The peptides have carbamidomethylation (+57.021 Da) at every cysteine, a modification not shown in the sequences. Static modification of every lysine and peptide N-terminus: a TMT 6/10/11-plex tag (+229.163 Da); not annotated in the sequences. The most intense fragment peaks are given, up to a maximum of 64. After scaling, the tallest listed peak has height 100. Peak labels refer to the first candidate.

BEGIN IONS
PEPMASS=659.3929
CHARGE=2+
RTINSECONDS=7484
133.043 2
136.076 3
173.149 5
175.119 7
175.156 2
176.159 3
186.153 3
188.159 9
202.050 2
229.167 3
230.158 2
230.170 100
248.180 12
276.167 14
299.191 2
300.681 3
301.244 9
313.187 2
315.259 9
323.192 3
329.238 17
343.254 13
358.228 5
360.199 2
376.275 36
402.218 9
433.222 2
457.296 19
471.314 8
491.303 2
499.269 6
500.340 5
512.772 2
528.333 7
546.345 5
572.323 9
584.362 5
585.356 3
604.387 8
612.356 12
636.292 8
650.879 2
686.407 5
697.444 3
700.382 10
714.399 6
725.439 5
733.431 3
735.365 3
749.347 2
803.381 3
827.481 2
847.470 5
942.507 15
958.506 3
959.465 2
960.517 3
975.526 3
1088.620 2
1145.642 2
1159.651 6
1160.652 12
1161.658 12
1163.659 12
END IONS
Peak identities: 230.170 cleaved tag, 376.275 y1, 942.507 b6, 343.254 b1, 315.259 a1, 471.314 b2, 604.387 y3, 714.399 b4, 686.407 a4, 847.470 y5, 585.356 b3, 733.431 y4, 958.506 y6-NH3, 975.526 y6, 491.303 y2, 827.481 b5, 650.879 precursor-NH3^2+
Suggested sequence: LQNELDK
How sure: 0.99
Mods: only the fixed ones | Formula: C52[13C]8H102N12[15N]2O18 | Precursor mass error: +0.5 ppm | Bonds covered: 6 of 6 | Protein: Isoform Beta of cGMP-dependent protein kinase 1 (PRKG1, Q13976-2) | Protein positions: 42-48 | Taxon: Homo sapiens | Order not shown by the fragments: none

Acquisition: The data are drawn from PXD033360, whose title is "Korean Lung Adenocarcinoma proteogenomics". Sample species: Homo sapiens. Recorded for this sample: material: lung tissue; clinical group: never-smoker lung adenocarcinoma without EGFR or ALK alteration; extract: tryptic peptides, high-pH reversed-phase fraction, global proteome; fraction: 14. The peptides come from proteins digested with trypsin. The peptide ions were fragmented by HCD; the mass spectrometer was Q Exactive.